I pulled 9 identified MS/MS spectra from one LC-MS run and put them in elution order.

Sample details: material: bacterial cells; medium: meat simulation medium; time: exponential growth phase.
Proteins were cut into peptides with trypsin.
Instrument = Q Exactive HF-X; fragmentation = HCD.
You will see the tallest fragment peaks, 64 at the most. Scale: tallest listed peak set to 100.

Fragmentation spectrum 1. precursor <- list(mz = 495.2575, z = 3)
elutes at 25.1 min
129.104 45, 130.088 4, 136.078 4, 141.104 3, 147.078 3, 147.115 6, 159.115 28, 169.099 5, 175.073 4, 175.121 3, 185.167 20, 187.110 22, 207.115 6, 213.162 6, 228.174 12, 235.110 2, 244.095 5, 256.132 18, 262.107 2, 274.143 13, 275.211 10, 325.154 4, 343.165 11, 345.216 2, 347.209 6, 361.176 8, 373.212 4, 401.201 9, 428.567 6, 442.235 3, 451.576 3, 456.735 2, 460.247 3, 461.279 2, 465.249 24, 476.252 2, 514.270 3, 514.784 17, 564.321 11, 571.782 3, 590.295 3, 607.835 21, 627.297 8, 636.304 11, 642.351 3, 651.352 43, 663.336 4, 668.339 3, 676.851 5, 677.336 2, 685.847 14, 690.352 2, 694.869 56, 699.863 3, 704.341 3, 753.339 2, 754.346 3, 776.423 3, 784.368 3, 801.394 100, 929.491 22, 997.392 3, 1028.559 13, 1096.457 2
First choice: IVEDNHLSDADKK
Estimated probability: 99%
Precursor mass error: +12.9 ppm
Precursor neutral mass: 1482.751 Da
Fragment assignments: 129.104 [y1-H2O], 130.088 [y1-NH3], 147.115 [y1], 185.167 [a2], 187.110 [y3-NH3^2], 213.162 [b2], 275.211 [y2], 373.212 [y3-NH3], 461.279 [y4], 514.270 [y9^2], 571.782 [y10^2], 627.297 [y11-H2O^2], 636.304 [y11^2], 663.336 [y6], 776.423 [y7]

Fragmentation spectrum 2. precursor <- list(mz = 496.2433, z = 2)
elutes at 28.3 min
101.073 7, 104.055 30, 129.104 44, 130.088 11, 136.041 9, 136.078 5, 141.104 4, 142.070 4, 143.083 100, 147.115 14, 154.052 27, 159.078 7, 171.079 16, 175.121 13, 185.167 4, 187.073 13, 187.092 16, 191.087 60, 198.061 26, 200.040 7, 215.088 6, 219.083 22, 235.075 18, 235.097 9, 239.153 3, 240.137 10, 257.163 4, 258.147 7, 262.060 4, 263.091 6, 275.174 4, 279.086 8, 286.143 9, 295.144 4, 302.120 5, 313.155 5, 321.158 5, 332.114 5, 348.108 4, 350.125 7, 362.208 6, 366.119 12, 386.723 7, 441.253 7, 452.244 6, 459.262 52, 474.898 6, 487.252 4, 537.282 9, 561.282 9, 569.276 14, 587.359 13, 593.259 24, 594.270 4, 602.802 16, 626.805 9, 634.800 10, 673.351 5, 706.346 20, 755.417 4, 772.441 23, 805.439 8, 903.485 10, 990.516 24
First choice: DAVISSEDR
Estimated probability: 90%
Precursor mass error: +10.3 ppm
Precursor neutral mass: 990.472 Da
Fragment assignments: 159.078 [a2], 175.121 [y1], 187.073 [b2], 258.147 [a3], 286.143 [b3], 593.259 [y5], 706.346 [y6]
Further peaks fit a co-eluting peptide: SMM(+15.99)MSMGQKPSQK, 3+, precursor 496.23. Ions: 147.115 [y1], 219.083 [b2], 275.174 [y2], 362.208 [y3], 366.119 [b3], 459.262 [y4], 587.359 [y5], 772.441 [y7], 903.485 [y8], 990.516 [y9]

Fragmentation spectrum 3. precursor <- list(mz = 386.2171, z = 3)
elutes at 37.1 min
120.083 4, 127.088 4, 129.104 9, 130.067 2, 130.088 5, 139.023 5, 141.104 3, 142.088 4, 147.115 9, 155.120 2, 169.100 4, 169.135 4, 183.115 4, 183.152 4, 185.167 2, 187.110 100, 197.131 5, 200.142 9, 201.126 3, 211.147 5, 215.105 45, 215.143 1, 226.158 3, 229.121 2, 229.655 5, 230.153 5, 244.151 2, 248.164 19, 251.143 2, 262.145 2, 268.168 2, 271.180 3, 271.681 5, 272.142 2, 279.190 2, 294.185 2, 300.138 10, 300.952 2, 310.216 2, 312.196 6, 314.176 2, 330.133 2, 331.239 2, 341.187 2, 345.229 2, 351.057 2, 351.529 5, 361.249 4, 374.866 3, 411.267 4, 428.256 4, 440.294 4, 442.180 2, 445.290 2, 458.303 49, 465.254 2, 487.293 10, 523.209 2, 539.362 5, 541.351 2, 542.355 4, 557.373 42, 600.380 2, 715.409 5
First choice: NIDVDIPKDK
Estimated probability: 99%
Precursor mass error: +13.7 ppm
Precursor neutral mass: 1155.629 Da
Fragment assignments: 129.104 [y1-H2O], 130.088 [y1-NH3], 147.115 [y1], 187.110 [y3-NH3^2], 200.142 [a2], 244.151 [y4^2], 262.145 [y2], 330.133 [internal-DVD], 341.187 [internal-PKD], 465.254 [y8^2], 487.293 [y4], 600.380 [y5], 715.409 [y6]

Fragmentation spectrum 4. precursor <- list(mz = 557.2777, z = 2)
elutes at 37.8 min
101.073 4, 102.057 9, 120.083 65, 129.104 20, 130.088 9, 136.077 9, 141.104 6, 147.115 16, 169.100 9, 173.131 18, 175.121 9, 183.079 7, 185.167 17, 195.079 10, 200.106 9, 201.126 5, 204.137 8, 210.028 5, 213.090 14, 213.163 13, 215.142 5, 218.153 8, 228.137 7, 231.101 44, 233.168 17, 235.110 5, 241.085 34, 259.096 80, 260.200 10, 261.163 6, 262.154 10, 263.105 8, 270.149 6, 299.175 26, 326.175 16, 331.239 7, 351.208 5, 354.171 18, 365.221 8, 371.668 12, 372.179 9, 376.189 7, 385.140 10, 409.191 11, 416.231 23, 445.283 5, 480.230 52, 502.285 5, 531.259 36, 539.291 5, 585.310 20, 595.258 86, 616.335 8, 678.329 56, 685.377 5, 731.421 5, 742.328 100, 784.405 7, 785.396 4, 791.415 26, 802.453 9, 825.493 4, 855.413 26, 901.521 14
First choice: (-17.03)-QGTDLNHFAK
Estimated probability: 85%
Precursor mass error: +14.2 ppm
Species: Leuconostoc gelidum
Precursor neutral mass: 1112.541 Da
Fragment assignments: 101.073 [imm Q], 120.083 [imm F], 129.104 [y1-H2O], 130.088 [y1-NH3], 147.115 [y1], 201.126 [y2-NH3], 218.153 [y2], 365.221 [y3], 385.140 [b4], 502.285 [y4], 616.335 [y5]

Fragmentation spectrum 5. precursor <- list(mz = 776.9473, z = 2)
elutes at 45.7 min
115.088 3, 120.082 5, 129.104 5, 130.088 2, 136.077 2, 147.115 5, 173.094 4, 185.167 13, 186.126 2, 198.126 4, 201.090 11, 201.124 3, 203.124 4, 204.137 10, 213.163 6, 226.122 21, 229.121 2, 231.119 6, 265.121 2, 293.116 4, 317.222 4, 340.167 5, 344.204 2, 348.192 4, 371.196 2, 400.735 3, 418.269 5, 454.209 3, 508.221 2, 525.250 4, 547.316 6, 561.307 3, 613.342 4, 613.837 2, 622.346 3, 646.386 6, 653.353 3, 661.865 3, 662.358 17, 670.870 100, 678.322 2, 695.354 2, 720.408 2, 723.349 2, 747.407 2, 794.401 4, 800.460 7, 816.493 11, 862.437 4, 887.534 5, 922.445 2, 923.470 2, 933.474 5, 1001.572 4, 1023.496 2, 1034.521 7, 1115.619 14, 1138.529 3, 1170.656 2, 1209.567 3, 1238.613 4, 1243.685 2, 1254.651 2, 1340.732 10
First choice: IVPQNNAGLVETLGK
Estimated probability: 99%
Precursor mass error: +11.6 ppm
Precursor neutral mass: 1551.880 Da
Fragment assignments: 129.104 [y1-H2O], 130.088 [y1-NH3], 147.115 [y1], 185.167 [a2], 186.126 [y2-H2O], 198.126 [internal-PQ-CO], 201.124 [internal-VE-CO], 204.137 [y2], 213.163 [b2], 226.122 [internal-PQ], 229.121 [internal-VE], 317.222 [y3], 340.167 [internal-PQN], 418.269 [y4], 454.209 [internal-PQNN], 525.250 [internal-PQNNA], 547.316 [y5], 613.342 [y12-H2O^2], 613.837 [y12-NH3^2], 622.346 [y12^2], 646.386 [y6], 661.865 [y13-H2O^2], 662.358 [y13-NH3^2], 670.870 [y13^2], 720.408 [y14^2], 816.493 [y8], 887.534 [y9], 1001.572 [y10], 1115.619 [y11], 1243.685 [y12], 1340.732 [y13]
Further peaks fit a co-eluting peptide: AELGFTADSVNVSNK, 2+, precursor 776.40. Ions: 201.090 [b2], 348.192 [y3], 371.196 [b4], 561.307 [y5], 747.407 [y7], 862.437 [y8], 933.474 [y9], 1034.521 [y10], 1238.613 [y12]

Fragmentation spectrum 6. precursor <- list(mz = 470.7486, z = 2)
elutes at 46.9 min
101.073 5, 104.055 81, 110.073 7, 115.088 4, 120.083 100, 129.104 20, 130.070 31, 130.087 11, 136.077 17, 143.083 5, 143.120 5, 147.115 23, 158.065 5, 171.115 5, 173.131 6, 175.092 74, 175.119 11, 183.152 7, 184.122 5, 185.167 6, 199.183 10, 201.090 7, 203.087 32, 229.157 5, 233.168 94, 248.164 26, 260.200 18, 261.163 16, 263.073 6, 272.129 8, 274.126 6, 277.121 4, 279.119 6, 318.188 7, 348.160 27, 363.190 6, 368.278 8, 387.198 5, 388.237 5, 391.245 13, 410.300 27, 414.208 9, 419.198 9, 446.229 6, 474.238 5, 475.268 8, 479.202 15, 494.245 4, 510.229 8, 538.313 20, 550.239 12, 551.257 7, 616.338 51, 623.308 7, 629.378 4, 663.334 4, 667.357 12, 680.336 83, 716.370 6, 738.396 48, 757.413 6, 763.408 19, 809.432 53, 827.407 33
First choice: LFGLM(+15.99)DTK
Estimated probability: 99%
Precursor mass error: +9.7 ppm
Precursor neutral mass: 939.483 Da
Fragment assignments: 104.055 [imm M], 120.083 [imm F], 129.104 [y1-H2O], 130.087 [y1-NH3], 143.120 [internal-GL-CO], 147.115 [y1], 171.115 [internal-GL], 233.168 [a2], 248.164 [y2], 261.163 [b2], 263.073 [internal-M(+15.99)D], 318.188 [b3], 363.190 [y3], 414.208 [y7^2], 446.229 [y4-CH4SO], 510.229 [y4], 616.338 [y6-CH4SO], 623.308 [y5], 680.336 [y6], 763.408 [y7-CH4SO], 827.407 [y7]
Further peaks fit a co-eluting peptide: MAAEFMIK, 2+, precursor 470.74. Ions: 203.087 [b2], 260.200 [y2], 274.126 [b3], 391.245 [y3], 538.313 [y4], 550.239 [b5], 667.357 [y5], 738.396 [y6], 809.432 [y7]

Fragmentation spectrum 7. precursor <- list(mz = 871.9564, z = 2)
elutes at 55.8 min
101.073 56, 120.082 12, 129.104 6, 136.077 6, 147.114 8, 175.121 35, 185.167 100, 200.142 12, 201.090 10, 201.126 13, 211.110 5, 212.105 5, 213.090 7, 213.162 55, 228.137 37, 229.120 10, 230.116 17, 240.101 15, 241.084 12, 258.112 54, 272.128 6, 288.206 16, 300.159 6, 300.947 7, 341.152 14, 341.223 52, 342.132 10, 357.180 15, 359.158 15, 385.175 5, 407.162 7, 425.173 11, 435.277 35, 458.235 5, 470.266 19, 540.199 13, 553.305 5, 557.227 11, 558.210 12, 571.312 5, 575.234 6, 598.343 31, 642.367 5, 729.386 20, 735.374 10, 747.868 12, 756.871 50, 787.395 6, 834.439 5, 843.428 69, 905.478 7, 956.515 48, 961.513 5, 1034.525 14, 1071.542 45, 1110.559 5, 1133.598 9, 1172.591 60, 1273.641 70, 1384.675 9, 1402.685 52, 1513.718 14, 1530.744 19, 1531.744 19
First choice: IVQETTDINMYFIR
Estimated probability: 99%
Precursor mass error: +15.7 ppm
Precursor neutral mass: 1741.898 Da
Fragment assignments: 101.073 [imm Q], 120.082 [imm F], 136.077 [imm Y], 175.121 [y1], 185.167 [a2], 200.142 [internal-VQ-CO], 201.126 [internal-DI-CO], 213.162 [b2], 228.137 [internal-VQ], 229.120 [internal-DI], 230.116 [internal-QE-CO], 240.101 [internal-QE-H2O], 258.112 [internal-QE], 288.206 [y2], 341.152 [internal-QET-H2O], 341.223 [b3], 357.180 [internal-VQE], 359.158 [internal-QET], 435.277 [y3], 470.266 [b4], 553.305 [b5-H2O], 571.312 [b5], 598.343 [y4], 729.386 [y5], 756.871 [y12-H2O^2], 787.395 [b7], 843.428 [y6], 956.515 [y7], 1071.542 [y8], 1172.591 [y9], 1273.641 [y10], 1384.675 [y11-H2O], 1402.685 [y11], 1513.718 [y12-NH3], 1530.744 [y12], 1531.744 [y12 M+1]

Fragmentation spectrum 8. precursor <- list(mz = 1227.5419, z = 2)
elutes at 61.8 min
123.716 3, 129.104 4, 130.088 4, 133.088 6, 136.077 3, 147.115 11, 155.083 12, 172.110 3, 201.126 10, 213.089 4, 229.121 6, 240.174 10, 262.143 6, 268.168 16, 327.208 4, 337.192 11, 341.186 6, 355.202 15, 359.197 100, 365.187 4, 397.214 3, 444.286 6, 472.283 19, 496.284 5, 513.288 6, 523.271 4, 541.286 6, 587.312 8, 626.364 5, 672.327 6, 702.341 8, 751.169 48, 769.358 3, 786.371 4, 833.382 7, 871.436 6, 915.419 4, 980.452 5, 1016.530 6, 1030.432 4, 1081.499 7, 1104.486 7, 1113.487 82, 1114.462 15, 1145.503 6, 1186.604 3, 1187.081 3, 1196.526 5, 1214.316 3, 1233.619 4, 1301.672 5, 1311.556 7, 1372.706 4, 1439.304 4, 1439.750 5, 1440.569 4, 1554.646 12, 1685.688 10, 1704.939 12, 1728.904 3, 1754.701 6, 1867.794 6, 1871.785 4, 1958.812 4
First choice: EVPGLSWMNEDDTFMDDIPDK
Estimated probability: 99%
Precursor mass error: +11.8 ppm
Precursor neutral mass: 2453.069 Da
Fragment assignments: 129.104 [y1-H2O], 130.088 [y1-NH3], 147.115 [y1], 155.083 [internal-PG], 201.126 [a2], 213.089 [internal-PD], 229.121 [b2], 262.143 [y2], 268.168 [internal-PGL], 341.186 [y3-H2O], 355.202 [internal-PGLS], 359.197 [y3], 365.187 [b4-H2O], 472.283 [y4], 496.284 [b5], 541.286 [internal-PGLSW], 587.312 [y5], 672.327 [internal-PGLSWM], 702.341 [y6], 833.382 [y7], 980.452 [y8], 1081.499 [y9], 1104.486 [y19-H2O^2], 1113.487 [y19^2], 1196.526 [y10], 1311.556 [y11], 1554.646 [y13], 1685.688 [y14], 1871.785 [y15], 1958.812 [y16]

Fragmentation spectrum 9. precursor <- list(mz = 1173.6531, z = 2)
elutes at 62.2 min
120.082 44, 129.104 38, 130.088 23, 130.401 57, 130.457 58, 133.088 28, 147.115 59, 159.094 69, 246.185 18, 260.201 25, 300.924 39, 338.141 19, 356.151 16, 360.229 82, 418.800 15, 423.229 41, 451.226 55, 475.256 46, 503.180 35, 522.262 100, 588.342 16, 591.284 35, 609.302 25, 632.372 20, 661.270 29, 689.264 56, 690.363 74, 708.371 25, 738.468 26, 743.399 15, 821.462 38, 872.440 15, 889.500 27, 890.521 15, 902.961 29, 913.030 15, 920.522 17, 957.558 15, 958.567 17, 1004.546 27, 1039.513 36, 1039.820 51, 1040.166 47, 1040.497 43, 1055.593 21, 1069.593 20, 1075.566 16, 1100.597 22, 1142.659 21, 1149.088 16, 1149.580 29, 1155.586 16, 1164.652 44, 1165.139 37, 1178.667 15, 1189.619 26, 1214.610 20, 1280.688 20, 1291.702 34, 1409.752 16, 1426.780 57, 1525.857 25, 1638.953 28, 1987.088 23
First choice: (-17.03)-QPEIASVIVGASRPEQLIDNVK
Estimated probability: 99%
Precursor mass error: +13.9 ppm
Species: Leuconostoc gelidum
Precursor neutral mass: 2345.292 Da
Fragment assignments: 129.104 [y1-H2O], 130.088 [y1-NH3], 147.115 [y1], 246.185 [y2], 338.141 [b3], 360.229 [y3], 423.229 [a4], 451.226 [b4], 475.256 [y4], 522.262 [b5], 588.342 [y5], 591.284 [b6-H2O], 609.302 [b6], 690.363 [b7-H2O], 708.371 [b7], 821.462 [b8], 913.030 [y17^2], 920.522 [b9], 1055.593 [y9], 1069.593 [y20^2], 1100.597 [b21^2], 1164.652 [precursor-H2O^2], 1165.139 [precursor-NH3^2], 1291.702 [b13], 1409.752 [y13-NH3], 1426.780 [y13], 1525.857 [y14], 1638.953 [y15], 1987.088 [b19]